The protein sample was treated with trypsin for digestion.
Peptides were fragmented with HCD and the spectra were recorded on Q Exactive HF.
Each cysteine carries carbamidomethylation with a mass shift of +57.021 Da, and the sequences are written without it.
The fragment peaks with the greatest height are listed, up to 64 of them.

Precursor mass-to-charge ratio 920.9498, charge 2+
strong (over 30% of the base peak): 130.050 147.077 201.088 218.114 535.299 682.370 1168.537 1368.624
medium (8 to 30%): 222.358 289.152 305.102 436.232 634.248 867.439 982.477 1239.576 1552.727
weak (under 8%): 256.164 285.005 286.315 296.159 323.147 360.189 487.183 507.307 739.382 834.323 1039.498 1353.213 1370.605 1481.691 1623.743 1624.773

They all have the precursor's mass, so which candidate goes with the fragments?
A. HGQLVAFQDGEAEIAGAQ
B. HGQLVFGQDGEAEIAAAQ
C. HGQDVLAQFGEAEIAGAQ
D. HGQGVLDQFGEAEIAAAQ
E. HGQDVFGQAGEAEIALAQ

B, i.e. HGQLVFGQDGEAEIAAAQ. Matched b and y ions stand at 5 for A, 17 for B, 3 for C, 12 for D and 3 for E.

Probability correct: 99%
Peak identities: 130.050 y1-NH3; 147.077 y1; 201.088 y2-NH3; 218.114 y2; 256.164 internal-IAA; 289.152 y3; 323.147 b3; 360.189 y4; 436.232 b4; 507.307 a5; 535.299 b5; 682.370 b6; 739.382 b7; 867.439 b8; 982.477 b9; 1039.498 b10; 1168.537 b11; 1239.576 b12; 1368.624 b13; 1481.691 b14; 1552.727 b15